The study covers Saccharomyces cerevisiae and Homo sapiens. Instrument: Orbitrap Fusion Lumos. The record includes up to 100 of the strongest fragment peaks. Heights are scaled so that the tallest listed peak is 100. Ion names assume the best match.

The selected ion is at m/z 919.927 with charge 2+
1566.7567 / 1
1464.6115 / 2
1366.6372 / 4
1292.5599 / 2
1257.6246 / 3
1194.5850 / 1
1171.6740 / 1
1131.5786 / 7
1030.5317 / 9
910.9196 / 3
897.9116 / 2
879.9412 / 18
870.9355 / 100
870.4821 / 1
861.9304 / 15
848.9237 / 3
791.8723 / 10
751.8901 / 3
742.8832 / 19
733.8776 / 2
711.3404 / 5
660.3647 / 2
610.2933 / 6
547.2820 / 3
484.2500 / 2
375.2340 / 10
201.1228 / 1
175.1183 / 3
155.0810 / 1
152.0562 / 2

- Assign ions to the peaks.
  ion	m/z
y1+	175.1183
y3+	375.2340
y5+	547.2820
y6+	660.3647
y9+	1030.5317
y10+	1131.5786
y14++	791.8723
b4+	484.2500
b11+	1292.5599
b13+	1464.6115
y12-H3PO4+	1257.6246
y14-H3PO4++	742.8832
b6-H3PO4+	610.2933
b7-H3PO4+	711.3404
b11-H3PO4+	1194.5850
b13-H3PO4+	1366.6372
b15-H3PO4+	1566.7567
parent-H3PO4++	870.9355
parent-H2O++	910.9196
int SI	201.1228

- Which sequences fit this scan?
  [+42.0106]-VDARGS[+79.9663]TPC[+57.0215]LIGDSIR
Reliability: very likely
Competing matches: -

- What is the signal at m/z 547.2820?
  The peak at m/z 547.2820 comes from y5+, that is, the last 5 residues (GDSIR), charge 1+.

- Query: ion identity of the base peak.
  The m/z 870.9355 peak is parent-H3PO4++, meaning the whole peptide after loss of phosphoric acid.

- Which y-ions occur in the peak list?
  y1, y3, y5, y6, y9, y10 and y14.